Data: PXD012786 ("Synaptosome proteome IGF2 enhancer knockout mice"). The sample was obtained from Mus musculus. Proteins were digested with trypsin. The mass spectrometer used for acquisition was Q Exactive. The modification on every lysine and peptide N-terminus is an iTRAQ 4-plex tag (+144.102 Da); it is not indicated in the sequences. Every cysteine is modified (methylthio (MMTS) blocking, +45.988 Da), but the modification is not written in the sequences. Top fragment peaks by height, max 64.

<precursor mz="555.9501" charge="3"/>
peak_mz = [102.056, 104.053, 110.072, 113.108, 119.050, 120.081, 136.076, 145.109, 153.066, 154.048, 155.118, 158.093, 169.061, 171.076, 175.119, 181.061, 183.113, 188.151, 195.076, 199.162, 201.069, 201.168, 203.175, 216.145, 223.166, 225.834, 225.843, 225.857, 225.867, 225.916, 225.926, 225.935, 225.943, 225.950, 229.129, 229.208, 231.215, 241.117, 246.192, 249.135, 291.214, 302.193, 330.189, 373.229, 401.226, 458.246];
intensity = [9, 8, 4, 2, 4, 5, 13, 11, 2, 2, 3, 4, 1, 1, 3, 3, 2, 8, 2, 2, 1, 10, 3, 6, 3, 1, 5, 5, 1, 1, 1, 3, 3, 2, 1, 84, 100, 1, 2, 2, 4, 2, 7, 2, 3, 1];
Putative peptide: ANAGEESVMNLDK
Confidence in the match: 0.90
Alternatives: none close
Modified residues: only the fixed ones | Theoretical neutral mass: 1664.8283 Da | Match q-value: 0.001 | Precursor neutral mass: 1664.828 Da | Stretches of unproven order: E5-D12
Peak annotations:
291.214,y1
216.145,b1
330.189,b2
401.226,b3
458.246,b4
188.151,a1
302.193,a2
373.229,a3
102.056,immonium E
104.053,immonium M
145.109,cleaved tag